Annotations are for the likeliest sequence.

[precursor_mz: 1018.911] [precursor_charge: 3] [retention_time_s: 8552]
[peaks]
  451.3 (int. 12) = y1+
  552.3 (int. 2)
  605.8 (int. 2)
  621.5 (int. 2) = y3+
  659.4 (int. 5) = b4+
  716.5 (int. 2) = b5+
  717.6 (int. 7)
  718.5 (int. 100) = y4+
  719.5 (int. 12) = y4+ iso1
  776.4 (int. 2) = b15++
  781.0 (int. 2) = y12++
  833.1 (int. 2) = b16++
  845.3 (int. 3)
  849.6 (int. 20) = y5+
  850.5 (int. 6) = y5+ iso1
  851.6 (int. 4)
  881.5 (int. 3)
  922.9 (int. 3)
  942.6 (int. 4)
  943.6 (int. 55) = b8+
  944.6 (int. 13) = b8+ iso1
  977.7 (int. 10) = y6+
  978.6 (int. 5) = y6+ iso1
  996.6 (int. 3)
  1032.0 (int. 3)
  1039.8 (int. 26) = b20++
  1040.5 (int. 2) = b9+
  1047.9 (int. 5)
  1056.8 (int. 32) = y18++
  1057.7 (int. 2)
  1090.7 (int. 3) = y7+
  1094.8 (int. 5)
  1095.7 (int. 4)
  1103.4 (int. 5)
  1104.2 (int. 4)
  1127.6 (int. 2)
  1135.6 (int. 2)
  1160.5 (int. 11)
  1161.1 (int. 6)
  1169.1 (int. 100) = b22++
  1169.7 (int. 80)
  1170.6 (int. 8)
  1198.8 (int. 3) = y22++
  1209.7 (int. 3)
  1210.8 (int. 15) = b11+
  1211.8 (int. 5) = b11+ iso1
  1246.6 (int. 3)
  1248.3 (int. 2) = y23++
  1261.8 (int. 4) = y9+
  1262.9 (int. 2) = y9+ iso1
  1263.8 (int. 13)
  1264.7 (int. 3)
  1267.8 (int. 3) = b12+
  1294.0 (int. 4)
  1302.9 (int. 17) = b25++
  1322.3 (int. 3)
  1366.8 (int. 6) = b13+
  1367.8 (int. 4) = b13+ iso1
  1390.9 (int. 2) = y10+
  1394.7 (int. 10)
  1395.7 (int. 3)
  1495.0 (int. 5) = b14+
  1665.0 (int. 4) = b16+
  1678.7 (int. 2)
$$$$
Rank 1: (tmtpro)-GPTVGGGLPGIGVQGLEGNLQMPGIK(tmtpro) (confidence 0.99)
Share of listed intensity explained: 70% | Bonds covered: 18 of 25 | Protein match: Neuroblast differentiation-associated protein AHNAK (AHNAK, Q09666) | Position in protein: 5473-5498 | Organism: Homo sapiens | Observed mass: 3053.711 Da

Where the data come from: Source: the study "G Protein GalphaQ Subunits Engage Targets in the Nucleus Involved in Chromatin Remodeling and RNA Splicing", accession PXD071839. Source organism: Homo sapiens. Experimental condition: strain: HEK293A; material: cells; extract: streptavidin pulldown of biotinylated proteins; multiplexed conditions: Galphaq(Q209L)-TurboID, Galphaq(wild type)-TurboID, TurboID-CaaX control. Protein digestion was performed with trypsin. Precursors were fragmented using CID; instrument: Orbitrap Fusion. Fragment tolerance: 0.5 m/z.